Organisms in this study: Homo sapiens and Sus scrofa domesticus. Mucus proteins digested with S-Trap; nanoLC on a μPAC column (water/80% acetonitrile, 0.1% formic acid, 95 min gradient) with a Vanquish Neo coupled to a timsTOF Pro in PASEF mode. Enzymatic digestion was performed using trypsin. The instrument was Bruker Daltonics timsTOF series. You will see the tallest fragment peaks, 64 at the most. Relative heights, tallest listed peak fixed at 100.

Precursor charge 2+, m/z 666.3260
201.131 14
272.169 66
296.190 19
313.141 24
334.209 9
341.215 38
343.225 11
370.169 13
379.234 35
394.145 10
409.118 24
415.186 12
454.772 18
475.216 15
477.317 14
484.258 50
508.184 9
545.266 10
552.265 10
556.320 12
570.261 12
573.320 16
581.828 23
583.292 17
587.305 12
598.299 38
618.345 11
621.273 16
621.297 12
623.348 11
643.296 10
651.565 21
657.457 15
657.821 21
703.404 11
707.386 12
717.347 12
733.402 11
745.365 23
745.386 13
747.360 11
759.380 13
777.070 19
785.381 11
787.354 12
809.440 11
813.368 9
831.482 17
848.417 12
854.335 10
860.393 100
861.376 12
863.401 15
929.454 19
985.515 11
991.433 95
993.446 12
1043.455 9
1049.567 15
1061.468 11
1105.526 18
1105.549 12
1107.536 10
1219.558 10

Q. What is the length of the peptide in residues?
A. 11 residues in total.

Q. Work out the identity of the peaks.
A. y_7 (860.39) | y_8 (991.43) | y_2 (272.17) | y_4 (484.26) | b_3 (341.22) | y_5 (598.30) | y_6 (745.37) | p-NH3++ (657.82) | y_3-NH3 (370.17) | b_5-NH3 (570.26) | internal MDF (394.15) | internal MDFN (508.18) | b_9-NH3 (1043.46)

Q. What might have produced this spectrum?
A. INLMDFNPDPR, high

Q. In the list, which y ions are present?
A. y2, y4, y5, y6, y7 and y8.

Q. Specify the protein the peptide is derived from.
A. Sodium/iodide cotransporter (SLC5A5, Q92911, Homo sapiens), residues 229 to 239.

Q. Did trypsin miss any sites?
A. Missed cleavages: none.